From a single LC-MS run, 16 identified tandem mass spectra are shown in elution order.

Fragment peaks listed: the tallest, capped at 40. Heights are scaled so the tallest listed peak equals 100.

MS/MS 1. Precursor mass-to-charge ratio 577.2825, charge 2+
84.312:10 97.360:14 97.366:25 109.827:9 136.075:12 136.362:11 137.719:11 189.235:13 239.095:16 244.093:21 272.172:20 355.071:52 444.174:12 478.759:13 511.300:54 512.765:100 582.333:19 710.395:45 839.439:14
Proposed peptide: GGEAEQAPAAPR
Match confidence: 99%
Modifications: none; From protein: YjbF family lipoprotein (Pden_4135, A1B9K5); Residues: 50-61; Taxon: Paracoccus denitrificans
Peak annotations:
84.312 10 unassigned
97.360 14 unassigned
97.366 25 unassigned
109.827 9 unassigned
136.075 12 unassigned
136.362 11 unassigned
137.719 11 unassigned
189.235 13 unassigned
239.095 16 unassigned
244.093 21 b3
272.172 20 y2
355.071 52 unassigned
444.174 12 b5
478.759 13 unassigned
511.300 54 y5
512.765 100 unassigned
582.333 19 y6
710.395 45 y7
839.439 14 y8

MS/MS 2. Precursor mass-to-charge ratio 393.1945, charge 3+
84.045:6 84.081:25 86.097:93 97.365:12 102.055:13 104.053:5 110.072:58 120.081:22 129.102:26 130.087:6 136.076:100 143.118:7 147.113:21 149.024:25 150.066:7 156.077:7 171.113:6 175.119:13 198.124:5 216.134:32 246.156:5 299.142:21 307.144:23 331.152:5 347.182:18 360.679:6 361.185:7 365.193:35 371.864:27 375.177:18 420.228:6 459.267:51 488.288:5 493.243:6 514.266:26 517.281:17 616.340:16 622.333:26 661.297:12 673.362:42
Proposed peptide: VREEM[+15.9949]PLGCK
Match confidence: 90%
From protein: Large ribosomal subunit protein uL5 (rplE, A1B039); Residues: 86-95; Taxon: Paracoccus denitrificans
Peak annotations:
84.045 6 E-H2O immonium
84.081 25 K-NH3 immonium
86.097 93 L/I immonium
97.365 12 unassigned
102.055 13 E immonium
104.053 5 M immonium
110.072 58 unassigned
120.081 22 b2-NH3(2+)
129.102 26 y1-H2O
130.087 6 y1-NH3
136.076 100 unassigned
143.118 7 unassigned
147.113 21 y1
149.024 25 unassigned
150.066 7 unassigned
156.077 7 unassigned
171.113 6 unassigned
175.119 13 unassigned
198.124 5 unassigned
216.134 32 unassigned
246.156 5 unassigned
299.142 21 unassigned
307.144 23 y3
331.152 5 b5(2+)
347.182 18 unassigned
360.679 6 unassigned
361.185 7 unassigned
365.193 35 unassigned
371.864 27 prec-CH4SO(3+)
375.177 18 unassigned
420.228 6 y4
459.267 51 unassigned
488.288 5 unassigned
493.243 6 unassigned
514.266 26 b4
517.281 17 y5
616.340 16 unassigned
622.333 26 unassigned
661.297 12 b5
673.362 42 unassigned

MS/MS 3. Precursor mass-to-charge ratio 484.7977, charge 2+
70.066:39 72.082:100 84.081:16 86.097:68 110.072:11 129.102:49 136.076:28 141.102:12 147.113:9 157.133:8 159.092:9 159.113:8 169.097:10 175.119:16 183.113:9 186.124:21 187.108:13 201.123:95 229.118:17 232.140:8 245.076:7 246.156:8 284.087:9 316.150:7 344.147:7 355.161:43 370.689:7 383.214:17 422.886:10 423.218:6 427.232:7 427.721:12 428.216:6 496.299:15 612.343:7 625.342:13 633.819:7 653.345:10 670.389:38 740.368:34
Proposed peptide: LGKPLGVER
Match confidence: 90%
Modifications: none; From protein: MOSC domain containing protein (Pden_0878, A1B0E5); Residues: 156-164; Taxon: Paracoccus denitrificans
Peak annotations:
70.066 39 P immonium
72.082 100 V immonium
84.081 16 K-NH3 immonium
86.097 68 L/I immonium
110.072 11 unassigned
129.102 49 unassigned
136.076 28 unassigned
141.102 12 unassigned
147.113 9 unassigned
157.133 8 unassigned
159.092 9 unassigned
159.113 8 unassigned
169.097 10 unassigned
175.119 16 y1
183.113 9 unassigned
186.124 21 unassigned
187.108 13 unassigned
201.123 95 unassigned
229.118 17 unassigned
232.140 8 unassigned
245.076 7 unassigned
246.156 8 unassigned
284.087 9 unassigned
316.150 7 unassigned
344.147 7 unassigned
355.161 43 unassigned
370.689 7 unassigned
383.214 17 unassigned
422.886 10 unassigned
423.218 6 unassigned
427.232 7 unassigned
427.721 12 unassigned
428.216 6 unassigned
496.299 15 unassigned
612.343 7 unassigned
625.342 13 unassigned
633.819 7 unassigned
653.345 10 unassigned
670.389 38 y6
740.368 34 unassigned

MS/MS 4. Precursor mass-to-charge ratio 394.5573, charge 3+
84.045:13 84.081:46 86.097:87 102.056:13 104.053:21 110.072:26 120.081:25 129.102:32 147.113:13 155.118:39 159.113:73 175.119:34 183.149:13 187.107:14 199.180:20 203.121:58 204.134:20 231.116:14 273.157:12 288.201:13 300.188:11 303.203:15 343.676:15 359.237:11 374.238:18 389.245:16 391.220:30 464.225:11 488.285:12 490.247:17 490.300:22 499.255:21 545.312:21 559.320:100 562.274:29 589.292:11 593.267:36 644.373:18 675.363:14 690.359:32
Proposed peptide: KVSFTGSTAVGK
Match confidence: 90%
Modifications: none; From protein: Succinate semialdehyde dehydrogenase (Pden_4416, A1BAD6); Residues: 223-234; Taxon: Paracoccus denitrificans
Peak annotations:
84.045 13 unassigned
84.081 46 K-NH3 immonium
86.097 87 unassigned
102.056 13 unassigned
104.053 21 unassigned
110.072 26 unassigned
120.081 25 F immonium
129.102 32 y1-H2O
147.113 13 y1
155.118 39 unassigned
159.113 73 unassigned
175.119 34 unassigned
183.149 13 unassigned
187.107 14 y2-NH3
199.180 20 unassigned
203.121 58 unassigned
204.134 20 y2
231.116 14 unassigned
273.157 12 b5-H2O(2+)
288.201 13 unassigned
300.188 11 unassigned
303.203 15 y3
343.676 15 unassigned
359.237 11 unassigned
374.238 18 y4
389.245 16 unassigned
391.220 30 unassigned
464.225 11 unassigned
488.285 12 unassigned
490.247 17 unassigned
490.300 22 unassigned
499.255 21 unassigned
545.312 21 b5-H2O
559.320 100 unassigned
562.274 29 unassigned
589.292 11 unassigned
593.267 36 unassigned
644.373 18 unassigned
675.363 14 unassigned
690.359 32 b7-NH3

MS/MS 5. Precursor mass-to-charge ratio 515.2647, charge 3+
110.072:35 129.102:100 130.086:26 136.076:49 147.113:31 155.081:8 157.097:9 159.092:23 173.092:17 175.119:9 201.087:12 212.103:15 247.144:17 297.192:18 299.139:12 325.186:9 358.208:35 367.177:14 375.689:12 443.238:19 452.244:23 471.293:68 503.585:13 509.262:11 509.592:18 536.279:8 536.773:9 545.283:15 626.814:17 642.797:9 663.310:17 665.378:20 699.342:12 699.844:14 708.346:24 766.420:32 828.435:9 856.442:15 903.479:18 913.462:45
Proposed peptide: KYYWHTGHPGGIK
Match confidence: 99%
Modifications: none; From protein: Large ribosomal subunit protein uL13 (rplM, A1B6A9); Residues: 73-85; Taxon: Paracoccus denitrificans
Peak annotations:
110.072 35 H immonium
129.102 100 y1-H2O
130.086 26 y1-NH3
136.076 49 Y immonium
147.113 31 y1
155.081 8 PG internal
157.097 9 unassigned
159.092 23 W immonium
173.092 17 unassigned
175.119 9 unassigned
201.087 12 unassigned
212.103 15 PGG internal
247.144 17 unassigned
297.192 18 unassigned
299.139 12 unassigned
325.186 9 PGGI internal
358.208 35 unassigned
367.177 14 unassigned
375.689 12 unassigned
443.238 19 y9-H2O(2+)
452.244 23 y9(2+)
471.293 68 y5
503.585 13 unassigned
509.262 11 prec-H2O(3+)
509.592 18 prec-NH3(3+)
536.279 8 y10-H2O(2+)
536.773 9 y10-NH3(2+)
545.283 15 y10(2+)
626.814 17 y11(2+)
642.797 9 b11(2+)
663.310 17 unassigned
665.378 20 y7
699.342 12 b12(2+)
699.844 14 b12(2+) iso1
708.346 24 y12(2+)
766.420 32 y8
828.435 9 unassigned
856.442 15 unassigned
903.479 18 y9
913.462 45 unassigned

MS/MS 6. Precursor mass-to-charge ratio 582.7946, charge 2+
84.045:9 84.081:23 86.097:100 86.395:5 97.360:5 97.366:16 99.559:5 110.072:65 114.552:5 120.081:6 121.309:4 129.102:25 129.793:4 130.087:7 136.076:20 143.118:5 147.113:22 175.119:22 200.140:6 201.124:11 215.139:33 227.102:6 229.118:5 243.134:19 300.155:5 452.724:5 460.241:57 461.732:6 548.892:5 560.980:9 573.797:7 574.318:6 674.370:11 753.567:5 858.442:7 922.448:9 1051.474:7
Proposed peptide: IETM(+15.99)TIPTDK
Match confidence: 90%
Modifications: oxidation on M4; From protein: Polyribonucleotide nucleotidyltransferase (pnp, A1B5P9); Residues: 559-568; Taxon: Paracoccus denitrificans
Peak annotations:
84.045 9 E-H2O immonium
84.081 23 K-NH3 immonium
86.097 100 L/I immonium
86.395 5 unassigned
97.360 5 unassigned
97.366 16 unassigned
99.559 5 unassigned
110.072 65 unassigned
114.552 5 unassigned
120.081 6 unassigned
121.309 4 unassigned
129.102 25 y1-H2O
129.793 4 unassigned
130.087 7 y1-NH3
136.076 20 unassigned
143.118 5 unassigned
147.113 22 y1
175.119 22 unassigned
200.140 6 unassigned
201.124 11 unassigned
215.139 33 a2
227.102 6 unassigned
229.118 5 unassigned
243.134 19 b2
300.155 5 unassigned
452.724 5 y8-H2O(2+)
460.241 57 y4
461.732 6 y8(2+)
548.892 5 unassigned
560.980 9 unassigned
573.797 7 unassigned
574.318 6 unassigned
674.370 11 y6
753.567 5 unassigned
858.442 7 unassigned
922.448 9 y8
1051.474 7 unassigned

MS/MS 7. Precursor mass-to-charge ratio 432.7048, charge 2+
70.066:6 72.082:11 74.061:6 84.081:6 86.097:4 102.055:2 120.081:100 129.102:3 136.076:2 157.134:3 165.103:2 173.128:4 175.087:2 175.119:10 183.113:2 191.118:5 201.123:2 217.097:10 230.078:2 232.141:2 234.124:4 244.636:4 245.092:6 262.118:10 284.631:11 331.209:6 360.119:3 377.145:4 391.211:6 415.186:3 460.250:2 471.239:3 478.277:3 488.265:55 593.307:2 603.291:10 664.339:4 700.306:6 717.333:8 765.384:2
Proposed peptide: FNDPCIR
Match confidence: 90%
From protein: Polysaccharide biosynthesis protein CapD (Pden_0093, A1AY66); Residues: 50-56; Taxon: Paracoccus denitrificans
Peak annotations:
70.066 6 P immonium
72.082 11 unassigned
74.061 6 unassigned
84.081 6 unassigned
86.097 4 L/I immonium
102.055 2 unassigned
120.081 100 F immonium
129.102 3 unassigned
136.076 2 unassigned
157.134 3 unassigned
165.103 2 unassigned
173.128 4 unassigned
175.087 2 unassigned
175.119 10 y1
183.113 2 unassigned
191.118 5 unassigned
201.123 2 unassigned
217.097 10 unassigned
230.078 2 ND internal
232.141 2 unassigned
234.124 4 a2
244.636 4 y4(2+)
245.092 6 b2-NH3
262.118 10 b2
284.631 11 unassigned
331.209 6 unassigned
360.119 3 b3-NH3
377.145 4 b3
391.211 6 y3
415.186 3 unassigned
460.250 2 unassigned
471.239 3 y4-NH3
478.277 3 unassigned
488.265 55 y4
593.307 2 unassigned
603.291 10 y5
664.339 4 unassigned
700.306 6 y6-NH3
717.333 8 y6
765.384 2 unassigned

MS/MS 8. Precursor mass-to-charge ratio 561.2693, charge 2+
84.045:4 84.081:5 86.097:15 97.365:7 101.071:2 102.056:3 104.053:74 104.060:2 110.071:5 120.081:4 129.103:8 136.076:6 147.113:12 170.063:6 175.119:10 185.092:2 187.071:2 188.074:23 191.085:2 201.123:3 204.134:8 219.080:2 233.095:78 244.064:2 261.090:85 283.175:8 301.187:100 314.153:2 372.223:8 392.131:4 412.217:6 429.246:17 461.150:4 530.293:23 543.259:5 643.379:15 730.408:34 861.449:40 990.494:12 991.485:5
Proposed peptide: MEMSLTGAPGK
Match confidence: 99%
Modifications: none; From protein: DUF2125 domain-containing protein (Pden_4521, A1BAP1); Residues: 181-191; Taxon: Paracoccus denitrificans
Peak annotations:
84.045 4 E-H2O immonium
84.081 5 K-NH3 immonium
86.097 15 L/I immonium
97.365 7 unassigned
101.071 2 unassigned
102.056 3 E immonium
104.053 74 M immonium
104.060 2 unassigned
110.071 5 unassigned
120.081 4 unassigned
129.103 8 y1-H2O
136.076 6 unassigned
147.113 12 y1
170.063 6 unassigned
175.119 10 unassigned
185.092 2 unassigned
187.071 2 unassigned
188.074 23 unassigned
191.085 2 MS-CO internal
201.123 3 SL internal
204.134 8 y2
219.080 2 MS internal
233.095 78 a2
244.064 2 unassigned
261.090 85 b2
283.175 8 y3-H2O
301.187 100 y3
314.153 2 unassigned
372.223 8 y4
392.131 4 b3
412.217 6 y5-NH3
429.246 17 y5
461.150 4 b4-H2O
530.293 23 y6
543.259 5 unassigned
643.379 15 y7
730.408 34 y8
861.449 40 y9
990.494 12 y10
991.485 5 unassigned

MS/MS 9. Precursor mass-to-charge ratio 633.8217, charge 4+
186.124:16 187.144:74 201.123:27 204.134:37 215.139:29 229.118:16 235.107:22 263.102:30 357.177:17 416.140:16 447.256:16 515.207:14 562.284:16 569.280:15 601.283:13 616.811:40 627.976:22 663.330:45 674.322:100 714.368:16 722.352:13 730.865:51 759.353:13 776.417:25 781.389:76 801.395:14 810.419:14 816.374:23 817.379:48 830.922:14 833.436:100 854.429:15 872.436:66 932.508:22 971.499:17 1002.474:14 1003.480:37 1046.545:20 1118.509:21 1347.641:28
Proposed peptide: VEKDEISAVTIDGENVGITDKDGK
Match confidence: 99%
Modifications: none; From protein: ATP-dependent zinc metalloprotease FtsH (ftsH, A1AZV8); Residues: 45-68; Taxon: Paracoccus denitrificans
Peak annotations:
186.124 16 y2-H2O
187.144 74 TI-CO internal
201.123 27 a2
204.134 37 y2
215.139 29 TI internal
229.118 16 b2
235.107 22 unassigned
263.102 30 unassigned
357.177 17 unassigned
416.140 16 DGEN internal
447.256 16 y4
515.207 14 unassigned
562.284 16 y5
569.280 15 unassigned
601.283 13 b5
616.811 40 y12(2+)
627.976 22 unassigned
663.330 45 y6
674.322 100 y13(2+)
714.368 16 b6
722.352 13 y14-NH3(2+)
730.865 51 y14(2+)
759.353 13 unassigned
776.417 25 y7
781.389 76 y15(2+)
801.395 14 b7
810.419 14 unassigned
816.374 23 unassigned
817.379 48 unassigned
830.922 14 y16(2+)
833.436 100 y8
854.429 15 b8-H2O
872.436 66 b8
932.508 22 y9
971.499 17 b9
1002.474 14 unassigned
1003.480 37 unassigned
1046.545 20 y10
1118.509 21 unassigned
1347.641 28 y13

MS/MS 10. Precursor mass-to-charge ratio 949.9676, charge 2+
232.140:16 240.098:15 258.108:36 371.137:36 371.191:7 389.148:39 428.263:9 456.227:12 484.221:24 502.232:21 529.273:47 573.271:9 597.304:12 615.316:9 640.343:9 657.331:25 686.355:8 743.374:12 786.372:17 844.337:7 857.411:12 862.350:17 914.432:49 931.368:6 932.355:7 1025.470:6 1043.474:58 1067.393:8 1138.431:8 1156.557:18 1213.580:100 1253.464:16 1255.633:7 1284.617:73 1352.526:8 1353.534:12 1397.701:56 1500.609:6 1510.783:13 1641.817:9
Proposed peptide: EQMILAGIEGAEGAPAEGR
Match confidence: 99%
Modifications: none; From protein: Iron-regulated ABC transporter membrane component SufB (Pden_3964, A1B936); Residues: 132-150; Taxon: Paracoccus denitrificans
Peak annotations:
232.140 16 y2
240.098 15 b2-H2O
258.108 36 b2
371.137 36 b3-H2O
371.191 7 AGIE internal
389.148 39 b3
428.263 9 unassigned
456.227 12 unassigned
484.221 24 b4-H2O
502.232 21 b4
529.273 47 y5
573.271 9 unassigned
597.304 12 b5-H2O
615.316 9 b5
640.343 9 unassigned
657.331 25 y7
686.355 8 b6
743.374 12 b7
786.372 17 y8
844.337 7 unassigned
857.411 12 y9
862.350 17 unassigned
914.432 49 y10
931.368 6 unassigned
932.355 7 unassigned
1025.470 6 y11-H2O
1043.474 58 y11
1067.393 8 unassigned
1138.431 8 unassigned
1156.557 18 y12
1213.580 100 y13
1253.464 16 unassigned
1255.633 7 unassigned
1284.617 73 y14
1352.526 8 unassigned
1353.534 12 unassigned
1397.701 56 y15
1500.609 6 unassigned
1510.783 13 y16
1641.817 9 y17

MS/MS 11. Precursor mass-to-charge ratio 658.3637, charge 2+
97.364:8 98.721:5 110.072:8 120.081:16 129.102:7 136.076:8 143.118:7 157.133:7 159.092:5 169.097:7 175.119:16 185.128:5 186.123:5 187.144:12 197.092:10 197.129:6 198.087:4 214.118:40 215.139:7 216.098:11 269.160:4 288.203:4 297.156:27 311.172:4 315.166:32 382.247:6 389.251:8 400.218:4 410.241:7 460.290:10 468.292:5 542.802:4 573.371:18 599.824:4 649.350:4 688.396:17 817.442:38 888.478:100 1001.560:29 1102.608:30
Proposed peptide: VNTLAEDLATLR
Match confidence: 99%
Modifications: none; From protein: Imelysin-like domain-containing protein (Pden_1736, A1B2T9); Residues: 258-269; Taxon: Paracoccus denitrificans
Peak annotations:
97.364 8 unassigned
98.721 5 unassigned
110.072 8 unassigned
120.081 16 unassigned
129.102 7 unassigned
136.076 8 unassigned
143.118 7 unassigned
157.133 7 LA-CO internal
159.092 5 unassigned
169.097 7 unassigned
175.119 16 y1
185.128 5 LA internal
186.123 5 a2
187.144 12 TL-CO internal
197.092 10 b2-NH3
197.129 6 TL-H2O internal
198.087 4 NT-H2O internal
214.118 40 b2
215.139 7 TL internal
216.098 11 NT internal
269.160 4 unassigned
288.203 4 y2
297.156 27 b3-H2O
311.172 4 unassigned
315.166 32 b3
382.247 6 unassigned
389.251 8 y3
400.218 4 y7-H2O(2+)
410.241 7 b4-H2O
460.290 10 y4
468.292 5 unassigned
542.802 4 y10-H2O(2+)
573.371 18 y5
599.824 4 y11-H2O(2+)
649.350 4 unassigned
688.396 17 y6
817.442 38 y7
888.478 100 y8
1001.560 29 y9
1102.608 30 y10

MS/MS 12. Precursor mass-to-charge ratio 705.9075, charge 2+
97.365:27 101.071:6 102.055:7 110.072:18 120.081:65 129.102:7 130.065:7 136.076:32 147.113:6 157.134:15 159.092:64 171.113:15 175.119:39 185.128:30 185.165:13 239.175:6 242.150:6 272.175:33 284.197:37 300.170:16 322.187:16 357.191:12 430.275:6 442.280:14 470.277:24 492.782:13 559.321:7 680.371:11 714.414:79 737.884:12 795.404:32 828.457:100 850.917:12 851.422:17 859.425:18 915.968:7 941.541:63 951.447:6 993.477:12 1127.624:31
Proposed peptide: LGLWINPSLIER
Match confidence: 99%
Modifications: none; From protein: DSBA oxidoreductase (Pden_0952, A1B0L9); Residues: 89-100; Taxon: Paracoccus denitrificans
Peak annotations:
97.365 27 unassigned
101.071 6 unassigned
102.055 7 E immonium
110.072 18 unassigned
120.081 65 unassigned
129.102 7 unassigned
130.065 7 unassigned
136.076 32 unassigned
147.113 6 unassigned
157.134 15 unassigned
159.092 64 W immonium
171.113 15 b2
175.119 39 y1
185.128 30 unassigned
185.165 13 unassigned
239.175 6 unassigned
242.150 6 unassigned
272.175 33 LW-CO internal
284.197 37 b3
300.170 16 LW internal
322.187 16 unassigned
357.191 12 GLW internal
430.275 6 unassigned
442.280 14 a4
470.277 24 b4
492.782 13 unassigned
559.321 7 unassigned
680.371 11 b6-NH3
714.414 79 y6
737.884 12 unassigned
795.404 32 unassigned
828.457 100 y7
850.917 12 unassigned
851.422 17 unassigned
859.425 18 unassigned
915.968 7 unassigned
941.541 63 y8
951.447 6 unassigned
993.477 12 unassigned
1127.624 31 y9

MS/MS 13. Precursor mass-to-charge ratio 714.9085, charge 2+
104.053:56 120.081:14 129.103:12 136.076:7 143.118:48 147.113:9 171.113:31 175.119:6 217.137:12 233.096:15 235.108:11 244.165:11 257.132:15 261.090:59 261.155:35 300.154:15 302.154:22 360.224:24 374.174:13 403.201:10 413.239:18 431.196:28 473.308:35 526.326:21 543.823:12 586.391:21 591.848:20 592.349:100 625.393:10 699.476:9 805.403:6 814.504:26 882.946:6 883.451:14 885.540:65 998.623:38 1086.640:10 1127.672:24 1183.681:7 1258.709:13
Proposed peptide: GIMEIADIILVNK
Match confidence: 99%
Modifications: none; From protein: LAO/AO transport system ATPase (Pden_2431, A1B4S4); Residues: 181-193; Taxon: Paracoccus denitrificans
Peak annotations:
104.053 56 M immonium
120.081 14 unassigned
129.103 12 y1-H2O
136.076 7 unassigned
143.118 48 a2
147.113 9 y1
171.113 31 b2
175.119 6 unassigned
217.137 12 unassigned
233.096 15 ME-CO internal
235.108 11 unassigned
244.165 11 unassigned
257.132 15 unassigned
261.090 59 ME internal
261.155 35 y2
300.154 15 IAD internal
302.154 22 b3
360.224 24 y3
374.174 13 IME internal
403.201 10 a4
413.239 18 IADI internal
431.196 28 b4
473.308 35 y4
526.326 21 unassigned
543.823 12 unassigned
586.391 21 y5
591.848 20 unassigned
592.349 100 unassigned
625.393 10 unassigned
699.476 9 y6
805.403 6 unassigned
814.504 26 y7
882.946 6 unassigned
883.451 14 unassigned
885.540 65 y8
998.623 38 y9
1086.640 10 unassigned
1127.672 24 y10
1183.681 7 unassigned
1258.709 13 y11

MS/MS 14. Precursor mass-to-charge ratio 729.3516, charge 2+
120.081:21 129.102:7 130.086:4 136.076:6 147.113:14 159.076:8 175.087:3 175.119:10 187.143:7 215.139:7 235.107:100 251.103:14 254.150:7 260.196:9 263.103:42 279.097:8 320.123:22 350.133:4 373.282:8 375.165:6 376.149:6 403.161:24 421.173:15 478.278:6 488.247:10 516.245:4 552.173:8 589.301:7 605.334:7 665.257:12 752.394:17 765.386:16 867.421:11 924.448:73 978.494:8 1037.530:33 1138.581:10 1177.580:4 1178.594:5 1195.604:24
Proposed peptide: DFGTLGDFCELLK
Match confidence: 90%
From protein: Sulfotransferase domain-containing protein (Pden_5028, A1BC44); Residues: 227-239; Taxon: Paracoccus denitrificans
Peak annotations:
120.081 21 F immonium
129.102 7 y1-H2O
130.086 4 y1-NH3
136.076 6 unassigned
147.113 14 y1
159.076 8 GT internal
175.087 3 unassigned
175.119 10 unassigned
187.143 7 TL-CO internal
215.139 7 TL internal
235.107 100 a2
251.103 14 unassigned
254.150 7 unassigned
260.196 9 y2
263.103 42 b2
279.097 8 unassigned
320.123 22 b3
350.133 4 unassigned
373.282 8 y3
375.165 6 unassigned
376.149 6 unassigned
403.161 24 b4-H2O
421.173 15 b4
478.278 6 unassigned
488.247 10 unassigned
516.245 4 b5-H2O
552.173 8 unassigned
589.301 7 y11-H2O(2+)
605.334 7 y5
665.257 12 unassigned
752.394 17 y6
765.386 16 unassigned
867.421 11 y7
924.448 73 y8
978.494 8 unassigned
1037.530 33 y9
1138.581 10 y10
1177.580 4 y11-H2O
1178.594 5 unassigned
1195.604 24 y11

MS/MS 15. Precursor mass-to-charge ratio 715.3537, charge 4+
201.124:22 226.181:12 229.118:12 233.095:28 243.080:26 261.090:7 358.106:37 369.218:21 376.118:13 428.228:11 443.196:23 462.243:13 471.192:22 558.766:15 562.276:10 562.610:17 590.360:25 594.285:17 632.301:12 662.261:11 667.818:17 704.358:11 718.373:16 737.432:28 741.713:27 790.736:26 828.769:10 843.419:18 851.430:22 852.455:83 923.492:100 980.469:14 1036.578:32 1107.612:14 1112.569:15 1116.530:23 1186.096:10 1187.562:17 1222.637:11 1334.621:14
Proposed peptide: EMDLFANLRPAQCFDALADFSSLKR
Match confidence: 90%
From protein: 3-isopropylmalate dehydrogenase (leuB, A1AZ60); Residues: 99-123; Taxon: Paracoccus denitrificans
Peak annotations:
201.124 22 SL internal
226.181 12 unassigned
229.118 12 DL internal
233.095 28 a2
243.080 26 b2-H2O
261.090 7 b2
358.106 37 b3-H2O
369.218 21 y6(2+)
376.118 13 b3
428.228 11 unassigned
443.196 23 unassigned
462.243 13 unassigned
471.192 22 b4-H2O
558.766 15 unassigned
562.276 10 unassigned
562.610 17 unassigned
590.360 25 y5
594.285 17 unassigned
632.301 12 unassigned
662.261 11 PAQCFD internal
667.818 17 unassigned
704.358 11 unassigned
718.373 16 unassigned
737.432 28 y6
741.713 27 y20(3+)
790.736 26 y21(3+)
828.769 10 unassigned
843.419 18 unassigned
851.430 22 unassigned
852.455 83 y7
923.492 100 y8
980.469 14 unassigned
1036.578 32 y9
1107.612 14 y10
1112.569 15 unassigned
1116.530 23 unassigned
1186.096 10 unassigned
1187.562 17 unassigned
1222.637 11 y11
1334.621 14 unassigned

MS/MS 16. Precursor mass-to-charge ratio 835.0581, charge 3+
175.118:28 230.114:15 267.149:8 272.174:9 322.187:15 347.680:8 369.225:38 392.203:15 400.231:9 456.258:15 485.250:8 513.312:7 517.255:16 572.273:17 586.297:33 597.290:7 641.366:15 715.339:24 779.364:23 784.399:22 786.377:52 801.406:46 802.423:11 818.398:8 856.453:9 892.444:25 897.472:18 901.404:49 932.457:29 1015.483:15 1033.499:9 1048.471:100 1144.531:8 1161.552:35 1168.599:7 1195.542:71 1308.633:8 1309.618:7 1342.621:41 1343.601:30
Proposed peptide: KVDAGATSAMTQFFFDAETYFR
Match confidence: 99%
Modifications: none; From protein: Methylenetetrahydrofolate reductase (Pden_2319, A1B4G6); Residues: 159-180; Taxon: Paracoccus denitrificans
Peak annotations:
175.118 28 y1
230.114 15 TQ internal
267.149 8 unassigned
272.174 9 unassigned
322.187 15 y2
347.680 8 unassigned
369.225 38 unassigned
392.203 15 b9-H2O(2+)
400.231 9 unassigned
456.258 15 unassigned
485.250 8 y3
513.312 7 unassigned
517.255 16 b11(2+)
572.273 17 b12-H2O(2+)
586.297 33 y4
597.290 7 unassigned
641.366 15 unassigned
715.339 24 y5
779.364 23 unassigned
784.399 22 unassigned
786.377 52 y6
801.406 46 b9
802.423 11 unassigned
818.398 8 unassigned
856.453 9 unassigned
892.444 25 unassigned
897.472 18 unassigned
901.404 49 y7
932.457 29 b10
1015.483 15 b11-H2O
1033.499 9 b11
1048.471 100 y8
1144.531 8 b12-NH3
1161.552 35 b12
1168.599 7 unassigned
1195.542 71 y9
1308.633 8 b13
1309.618 7 unassigned
1342.621 41 y10
1343.601 30 unassigned

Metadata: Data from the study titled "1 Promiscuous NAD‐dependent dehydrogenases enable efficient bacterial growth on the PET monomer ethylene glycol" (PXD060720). The origin of the sample is Paracoccus denitrificans SD1. Sample conditions: material: cells. Protease for the digest: trypsin. These are HCD spectra acquired on Orbitrap Exploris 480.